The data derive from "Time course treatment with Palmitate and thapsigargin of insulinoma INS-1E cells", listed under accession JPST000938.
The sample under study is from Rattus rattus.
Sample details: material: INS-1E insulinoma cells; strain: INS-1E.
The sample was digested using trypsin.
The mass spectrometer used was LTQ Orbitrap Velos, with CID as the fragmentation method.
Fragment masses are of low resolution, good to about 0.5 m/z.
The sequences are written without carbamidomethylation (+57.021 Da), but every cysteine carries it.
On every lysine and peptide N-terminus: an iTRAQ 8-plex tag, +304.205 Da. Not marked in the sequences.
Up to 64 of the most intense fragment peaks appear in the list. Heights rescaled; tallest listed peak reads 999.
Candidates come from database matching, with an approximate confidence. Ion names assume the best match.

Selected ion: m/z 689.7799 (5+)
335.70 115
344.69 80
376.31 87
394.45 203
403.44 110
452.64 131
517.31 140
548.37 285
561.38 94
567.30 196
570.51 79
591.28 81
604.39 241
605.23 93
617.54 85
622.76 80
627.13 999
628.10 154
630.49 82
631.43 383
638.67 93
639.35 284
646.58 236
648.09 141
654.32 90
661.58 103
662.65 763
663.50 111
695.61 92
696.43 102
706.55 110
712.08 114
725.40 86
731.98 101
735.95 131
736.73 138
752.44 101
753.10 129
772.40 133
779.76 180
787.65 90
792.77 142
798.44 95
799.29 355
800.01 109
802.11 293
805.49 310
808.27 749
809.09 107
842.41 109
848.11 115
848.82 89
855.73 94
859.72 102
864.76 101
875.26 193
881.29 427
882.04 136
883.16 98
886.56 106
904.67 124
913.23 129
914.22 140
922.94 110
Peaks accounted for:
* 548.37 = y2
* 661.58 = y3
* 798.44 = y4
* 627.13 = y8++
* 662.65 = y9++
* 808.27 = y12++
* 864.76 = y13++
* 881.29 = y21+++
* 376.31 = b1
* 706.55 = b5
* 805.49 = b6
* 904.67 = b7
* 631.43 = b10++
* 802.11 = b13++
* 859.72 = b14++
* 886.56 = b7-H2O
Candidates, best first:
  AAGTTVVEVEEIVDIGSFAPEDIHIPK (high, 99%)
Modified residues: only the fixed ones
Calculated mass: 3443.8649 Da
Mass error: -0.5 ppm
Cleavages seen: 13 of 26
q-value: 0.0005
Source protein: Succinyl-CoA:3-ketoacid coenzyme A transferase 1, mitochondrial (Oxct1, B2GV06)
Protein positions: 237-263